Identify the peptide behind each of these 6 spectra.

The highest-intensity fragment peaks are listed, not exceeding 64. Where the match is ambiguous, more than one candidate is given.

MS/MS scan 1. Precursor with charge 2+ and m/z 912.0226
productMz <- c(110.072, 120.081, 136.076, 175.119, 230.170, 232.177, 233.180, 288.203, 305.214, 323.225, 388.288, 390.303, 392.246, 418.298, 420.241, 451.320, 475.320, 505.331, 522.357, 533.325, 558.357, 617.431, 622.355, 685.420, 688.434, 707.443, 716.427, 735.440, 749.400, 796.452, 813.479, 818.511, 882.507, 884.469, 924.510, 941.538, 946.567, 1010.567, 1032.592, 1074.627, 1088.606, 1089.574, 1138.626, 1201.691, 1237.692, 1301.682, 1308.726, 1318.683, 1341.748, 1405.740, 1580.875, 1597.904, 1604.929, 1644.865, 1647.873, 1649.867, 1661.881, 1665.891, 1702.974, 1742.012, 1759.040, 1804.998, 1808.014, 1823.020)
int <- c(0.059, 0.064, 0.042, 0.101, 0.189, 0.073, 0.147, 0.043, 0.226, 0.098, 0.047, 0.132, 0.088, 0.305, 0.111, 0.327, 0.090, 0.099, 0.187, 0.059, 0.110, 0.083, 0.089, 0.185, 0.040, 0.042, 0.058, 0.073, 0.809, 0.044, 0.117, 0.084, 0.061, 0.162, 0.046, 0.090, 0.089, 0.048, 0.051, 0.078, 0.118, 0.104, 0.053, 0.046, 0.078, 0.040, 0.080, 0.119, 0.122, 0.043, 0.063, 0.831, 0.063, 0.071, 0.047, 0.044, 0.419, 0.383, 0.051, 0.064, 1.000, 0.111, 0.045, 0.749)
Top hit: (+304.21)-LGM(+15.99)IFQQYAK(+304.21), 0.99
Monoisotopic mass: 1822.0308 Da
Precursor error: -0.1 ppm
Explained intensity: 33%
Protein's organism: Python bivittatus
Interpreted peaks:
  120.08 F immonium
  136.08 Y immonium
  305.21 intact tag
  390.30 a1
  418.30 b1
  451.32 y1
  475.32 b2
  505.33 y2-NH3
  522.36 y2
  558.36 b3-CH4SO
  622.36 b3
  685.42 y3
  707.44 a4
  735.44 b4
  796.45 y4-NH3
  813.48 y4
  818.51 b5-CH4SO
  882.51 b5
  924.51 y5-NH3
  941.54 y5
  946.57 b6-CH4SO
  1010.57 b6
  1074.63 b7-CH4SO
  1088.61 y6
  1138.63 b7
  1201.69 y7
  1237.69 b8-CH4SO
  1301.68 b8
  1308.73 b9-CH4SO
  1341.75 y9-CH4SO
  1405.74 y9

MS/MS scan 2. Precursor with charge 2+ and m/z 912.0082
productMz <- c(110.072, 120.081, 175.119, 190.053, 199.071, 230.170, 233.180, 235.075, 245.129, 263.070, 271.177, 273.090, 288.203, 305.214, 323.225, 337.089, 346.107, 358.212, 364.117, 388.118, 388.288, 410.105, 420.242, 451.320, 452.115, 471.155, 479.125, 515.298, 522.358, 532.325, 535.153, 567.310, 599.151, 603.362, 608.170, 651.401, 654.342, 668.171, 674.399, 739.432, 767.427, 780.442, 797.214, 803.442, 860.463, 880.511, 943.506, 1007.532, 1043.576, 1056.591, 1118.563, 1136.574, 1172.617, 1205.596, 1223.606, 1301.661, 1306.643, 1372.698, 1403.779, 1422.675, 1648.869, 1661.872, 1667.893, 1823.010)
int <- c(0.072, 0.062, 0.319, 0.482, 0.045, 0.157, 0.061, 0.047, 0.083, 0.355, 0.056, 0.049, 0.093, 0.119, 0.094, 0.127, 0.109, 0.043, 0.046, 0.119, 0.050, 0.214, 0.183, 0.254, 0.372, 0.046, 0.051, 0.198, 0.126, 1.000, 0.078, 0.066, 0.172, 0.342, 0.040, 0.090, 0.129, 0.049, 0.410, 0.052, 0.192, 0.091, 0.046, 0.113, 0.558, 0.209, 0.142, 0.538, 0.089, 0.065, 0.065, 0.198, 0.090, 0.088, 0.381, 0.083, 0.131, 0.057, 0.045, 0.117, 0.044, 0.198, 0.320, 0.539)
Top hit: (+304.21)-DFSLLYEEAK(+304.21), 0.99
Monoisotopic mass: 1822.0010 Da
Precursor error: +0.5 ppm
Explained intensity: 25%
Protein's organism: Python bivittatus
Interpreted peaks:
  120.08 F immonium
  305.21 intact tag
  420.24 b1
  451.32 y1
  522.36 y2
  567.31 b2
  651.40 y3
  654.34 b3
  739.43 a4
  767.43 b4
  780.44 y4
  880.51 b5
  943.51 y5
  1043.58 b6
  1056.59 y6
  1172.62 b7
  1301.66 b8
  1372.70 b9
  1403.78 y9
  1823.01 precursor

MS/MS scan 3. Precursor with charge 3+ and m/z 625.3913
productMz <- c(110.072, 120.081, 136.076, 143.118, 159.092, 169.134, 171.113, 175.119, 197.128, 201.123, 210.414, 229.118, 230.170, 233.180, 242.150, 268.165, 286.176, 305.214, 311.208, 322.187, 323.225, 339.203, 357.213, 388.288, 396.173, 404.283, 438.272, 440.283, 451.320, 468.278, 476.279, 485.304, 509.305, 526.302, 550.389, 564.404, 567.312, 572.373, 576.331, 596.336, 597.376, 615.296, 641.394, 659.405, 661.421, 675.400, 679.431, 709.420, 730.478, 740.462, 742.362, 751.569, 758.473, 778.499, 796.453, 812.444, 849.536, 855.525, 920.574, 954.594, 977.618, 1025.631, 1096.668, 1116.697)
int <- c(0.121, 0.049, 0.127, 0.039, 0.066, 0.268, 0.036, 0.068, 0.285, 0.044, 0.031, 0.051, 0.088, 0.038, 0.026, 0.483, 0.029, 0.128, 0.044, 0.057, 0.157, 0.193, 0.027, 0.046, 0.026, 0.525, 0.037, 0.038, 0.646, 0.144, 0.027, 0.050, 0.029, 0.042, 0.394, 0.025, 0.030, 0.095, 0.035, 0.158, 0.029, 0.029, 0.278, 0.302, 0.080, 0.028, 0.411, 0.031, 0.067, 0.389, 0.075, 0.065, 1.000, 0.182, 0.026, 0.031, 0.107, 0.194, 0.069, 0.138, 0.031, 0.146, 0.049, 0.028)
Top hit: (+304.21)-VPASVPVAAVEVK(+304.21), 0.99
Monoisotopic mass: 1873.1534 Da
Precursor error: -0.7 ppm
Explained intensity: 78%
Protein's organism: Python bivittatus
Interpreted peaks:
  143.12 int. VA-CO
  169.13 int. VP-CO
  171.11 int. VA
  197.13 int. VP
  201.12 int. VE-CO
  229.12 int. VE
  242.15 int. VAA
  268.17 int. PVA
  305.21 intact tag
  339.20 int. PVAA
  404.28 b1
  438.27 int. PVAAV
  451.32 y1
  550.39 y2
  567.31 int. PVAAVE
  572.37 b3
  641.39 b4-H2O
  659.41 b4
  661.42 y3-H2O
  679.43 y3
  730.48 a5
  740.46 b5-H2O
  758.47 b5
  778.50 y4
  849.54 y5
  855.53 b6
  920.57 y6
  954.59 b7
  1025.63 b8
  1096.67 b9
  1116.70 y8

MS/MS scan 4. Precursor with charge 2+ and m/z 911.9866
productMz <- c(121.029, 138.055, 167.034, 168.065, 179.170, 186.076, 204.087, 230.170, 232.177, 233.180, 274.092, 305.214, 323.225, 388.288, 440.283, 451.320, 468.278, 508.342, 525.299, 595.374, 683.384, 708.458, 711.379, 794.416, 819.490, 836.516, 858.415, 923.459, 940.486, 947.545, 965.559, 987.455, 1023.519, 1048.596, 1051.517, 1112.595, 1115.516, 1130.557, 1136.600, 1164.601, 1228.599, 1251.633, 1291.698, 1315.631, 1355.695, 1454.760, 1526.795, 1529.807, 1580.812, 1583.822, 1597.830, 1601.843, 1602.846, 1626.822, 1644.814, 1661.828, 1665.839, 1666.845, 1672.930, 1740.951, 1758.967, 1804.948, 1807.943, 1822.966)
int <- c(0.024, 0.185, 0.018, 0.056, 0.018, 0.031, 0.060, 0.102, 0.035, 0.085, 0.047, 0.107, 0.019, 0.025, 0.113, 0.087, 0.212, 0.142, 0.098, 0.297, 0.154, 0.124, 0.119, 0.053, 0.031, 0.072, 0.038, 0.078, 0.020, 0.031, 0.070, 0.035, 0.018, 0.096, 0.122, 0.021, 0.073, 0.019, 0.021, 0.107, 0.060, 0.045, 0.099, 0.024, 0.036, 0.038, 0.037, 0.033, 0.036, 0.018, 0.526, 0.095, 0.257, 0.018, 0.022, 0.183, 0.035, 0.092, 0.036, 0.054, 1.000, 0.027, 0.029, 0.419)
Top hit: (+304.21)-YGWM(+15.99)EQISGK(+304.21), 0.99
Monoisotopic mass: 1821.9581 Da
Precursor error: +0.3 ppm
Explained intensity: 47%
Protein's organism: Python bivittatus
Interpreted peaks:
  305.21 intact tag
  440.28 a1
  451.32 y1
  468.28 b1
  508.34 y2
  525.30 b2
  595.37 y3
  683.38 a3
  708.46 y4
  711.38 b3
  794.42 b4-CH4SO
  819.49 y5-NH3
  836.52 y5
  858.42 b4
  923.46 b5-CH4SO
  947.55 y6-H2O
  965.56 y6
  987.46 b5
  1048.60 y7-CH4SO
  1051.52 b6-CH4SO
  1112.60 y7
  1115.52 b6
  1164.60 b7-CH4SO
  1228.60 b7
  1251.63 b8-CH4SO
  1291.70 y9-CH4SO
  1315.63 b8
  1355.70 y9
  1822.97 precursor

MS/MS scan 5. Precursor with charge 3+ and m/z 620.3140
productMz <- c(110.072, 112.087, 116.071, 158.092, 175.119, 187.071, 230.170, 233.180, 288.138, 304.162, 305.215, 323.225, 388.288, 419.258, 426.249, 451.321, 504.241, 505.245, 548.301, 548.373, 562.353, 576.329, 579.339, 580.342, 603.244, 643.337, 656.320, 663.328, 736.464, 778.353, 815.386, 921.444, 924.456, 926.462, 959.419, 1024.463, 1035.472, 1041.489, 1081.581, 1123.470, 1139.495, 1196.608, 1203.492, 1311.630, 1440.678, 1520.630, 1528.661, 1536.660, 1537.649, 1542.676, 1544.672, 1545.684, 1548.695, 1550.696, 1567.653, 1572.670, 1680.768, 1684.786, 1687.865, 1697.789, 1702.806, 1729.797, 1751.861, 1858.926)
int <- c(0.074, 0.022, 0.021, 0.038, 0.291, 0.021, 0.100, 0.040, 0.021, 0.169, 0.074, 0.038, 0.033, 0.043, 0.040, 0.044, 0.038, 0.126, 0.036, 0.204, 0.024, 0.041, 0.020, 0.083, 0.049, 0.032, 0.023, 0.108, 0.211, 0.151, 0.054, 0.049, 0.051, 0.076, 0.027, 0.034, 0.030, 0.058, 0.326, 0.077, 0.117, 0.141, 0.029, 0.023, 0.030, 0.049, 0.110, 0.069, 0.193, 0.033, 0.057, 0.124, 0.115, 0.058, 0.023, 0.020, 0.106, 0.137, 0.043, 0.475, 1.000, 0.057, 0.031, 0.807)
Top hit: (+304.21)-NEDDTEDK(+304.21)ER, 0.99
Monoisotopic mass: 1857.9201 Da
Precursor error: +0.0 ppm
Explained intensity: 38%
Protein's organism: Python bivittatus
Interpreted peaks:
  112.09 R-NH3 immonium
  158.09 y1-NH3
  175.12 y1
  304.16 y2
  305.22 intact tag
  419.26 b1
  426.25 y4²⁺
  548.30 b2
  656.32 y8²⁺
  663.33 b3
  736.46 y3
  778.35 b4
  1081.58 y6
  1123.47 b7
  1196.61 y7
  1311.63 y8
  1440.68 y9
  1858.93 precursor

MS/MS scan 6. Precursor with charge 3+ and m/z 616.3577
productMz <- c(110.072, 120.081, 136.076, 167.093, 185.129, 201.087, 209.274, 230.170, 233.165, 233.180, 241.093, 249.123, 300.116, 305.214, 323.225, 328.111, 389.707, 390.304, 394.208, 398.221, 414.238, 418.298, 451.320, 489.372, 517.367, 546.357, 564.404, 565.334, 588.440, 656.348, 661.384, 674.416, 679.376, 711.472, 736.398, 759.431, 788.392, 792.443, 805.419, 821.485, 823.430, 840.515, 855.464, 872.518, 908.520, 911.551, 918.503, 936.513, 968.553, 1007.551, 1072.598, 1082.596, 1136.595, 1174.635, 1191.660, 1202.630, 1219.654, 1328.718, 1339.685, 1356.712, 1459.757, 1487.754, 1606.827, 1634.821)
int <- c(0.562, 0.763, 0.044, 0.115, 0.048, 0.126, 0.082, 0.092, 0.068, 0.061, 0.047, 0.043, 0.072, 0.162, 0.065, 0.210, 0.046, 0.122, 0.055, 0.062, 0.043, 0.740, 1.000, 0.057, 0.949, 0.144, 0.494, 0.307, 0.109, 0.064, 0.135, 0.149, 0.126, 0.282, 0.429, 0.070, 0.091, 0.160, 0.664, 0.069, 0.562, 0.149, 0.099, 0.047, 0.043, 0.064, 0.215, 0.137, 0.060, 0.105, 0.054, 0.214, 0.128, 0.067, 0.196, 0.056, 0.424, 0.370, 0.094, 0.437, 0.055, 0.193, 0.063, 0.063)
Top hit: (+304.21)-LM(+15.99)NGSLAEFIK(+304.21), 0.99
Monoisotopic mass: 1846.0520 Da
Precursor error: -0.4 ppm
Explained intensity: 53%
Protein's organism: Python bivittatus
Interpreted peaks:
  120.08 F immonium
  185.13 int. LA
  201.09 int. AE
  305.21 intact tag
  390.30 a1
  418.30 b1
  451.32 y1
  564.40 y2
  565.33 b2
  679.38 b3
  711.47 y3
  736.40 b4
  759.43 b5-CH4SO
  805.42 b5-H2O
  823.43 b5
  840.52 y4
  872.52 b6-CH4SO
  908.52 a6
  911.55 y5
  918.50 b6-H2O
  936.51 b6
  1007.55 b7
  1072.60 b8-CH4SO
  1136.60 b8

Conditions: Sample source (organism): Python bivittatus. Protein cleavage by trypsin. What were the spectra measured on? Q Exactive HF-X. The peak lists were processed by MaxQuant, which moves fragments of known charge to their 1+ m/z.